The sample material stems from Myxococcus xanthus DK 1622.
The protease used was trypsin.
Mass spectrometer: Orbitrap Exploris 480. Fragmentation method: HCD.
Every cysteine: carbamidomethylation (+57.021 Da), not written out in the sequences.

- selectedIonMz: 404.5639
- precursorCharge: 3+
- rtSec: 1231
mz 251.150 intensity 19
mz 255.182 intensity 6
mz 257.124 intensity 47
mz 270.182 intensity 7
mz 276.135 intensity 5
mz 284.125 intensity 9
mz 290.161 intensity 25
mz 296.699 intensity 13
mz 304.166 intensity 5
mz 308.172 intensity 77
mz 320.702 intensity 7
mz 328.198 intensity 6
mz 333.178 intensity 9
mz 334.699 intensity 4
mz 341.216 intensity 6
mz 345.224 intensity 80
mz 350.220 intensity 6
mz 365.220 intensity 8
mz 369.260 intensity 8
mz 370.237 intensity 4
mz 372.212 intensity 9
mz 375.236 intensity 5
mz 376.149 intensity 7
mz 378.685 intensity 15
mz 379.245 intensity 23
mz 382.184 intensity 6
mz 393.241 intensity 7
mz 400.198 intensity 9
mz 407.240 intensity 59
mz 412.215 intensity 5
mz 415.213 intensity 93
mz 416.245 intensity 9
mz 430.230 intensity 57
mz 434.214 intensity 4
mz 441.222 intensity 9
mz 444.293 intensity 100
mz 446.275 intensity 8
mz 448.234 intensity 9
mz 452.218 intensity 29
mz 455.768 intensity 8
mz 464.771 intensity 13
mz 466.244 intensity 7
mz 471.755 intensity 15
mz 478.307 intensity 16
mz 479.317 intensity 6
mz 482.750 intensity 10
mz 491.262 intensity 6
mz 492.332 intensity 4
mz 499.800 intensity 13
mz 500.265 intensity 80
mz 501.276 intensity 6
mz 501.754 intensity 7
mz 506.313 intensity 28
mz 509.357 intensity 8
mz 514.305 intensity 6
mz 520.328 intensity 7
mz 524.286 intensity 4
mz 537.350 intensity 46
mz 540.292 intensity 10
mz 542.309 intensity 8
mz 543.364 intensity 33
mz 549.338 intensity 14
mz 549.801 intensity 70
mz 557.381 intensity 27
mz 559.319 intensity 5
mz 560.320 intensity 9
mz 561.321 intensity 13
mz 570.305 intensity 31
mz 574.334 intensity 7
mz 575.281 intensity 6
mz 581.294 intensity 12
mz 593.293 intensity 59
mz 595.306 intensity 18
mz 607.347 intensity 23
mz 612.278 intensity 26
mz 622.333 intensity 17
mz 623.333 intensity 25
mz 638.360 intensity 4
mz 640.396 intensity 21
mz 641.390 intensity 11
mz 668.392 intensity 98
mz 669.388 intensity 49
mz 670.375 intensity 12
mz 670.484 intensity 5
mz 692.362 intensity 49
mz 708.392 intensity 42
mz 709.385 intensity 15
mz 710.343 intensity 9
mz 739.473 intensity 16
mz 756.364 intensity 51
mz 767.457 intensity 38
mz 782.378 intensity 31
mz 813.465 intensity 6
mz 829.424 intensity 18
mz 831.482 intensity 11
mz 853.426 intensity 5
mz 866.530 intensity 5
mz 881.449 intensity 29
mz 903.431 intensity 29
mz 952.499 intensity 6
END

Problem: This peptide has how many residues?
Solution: 11 residues in total.

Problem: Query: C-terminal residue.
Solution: Lysine (K).

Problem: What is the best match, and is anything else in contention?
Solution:
#1 LVGLHVYPDAK (99%)

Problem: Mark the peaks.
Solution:
| m/z | ion |
|---|---|
| 333.178 | y3 |
| 430.230 | y4 |
| 593.293 | y5 |
| 692.362 | y6 |
| 829.424 | y7 |
| 415.213 | y7^2 |
| 471.755 | y8^2 |
| 500.265 | y9^2 |
| 549.801 | y10^2 |
| 270.182 | b3 |
| 520.328 | b5 |
| 412.215 | y4-H2O |
| 575.281 | y5-H2O |
| 491.262 | y9-H2O^2 |
| 524.286 | b10-H2O^2 |
| 492.332 | a5 |
| 284.125 | int. PDA |
| 308.172 | int. GLH |
| 350.220 | int. LHV |
| 376.149 | int. YPD |
| 400.198 | int. HVY |
| 407.240 | int. VGLH |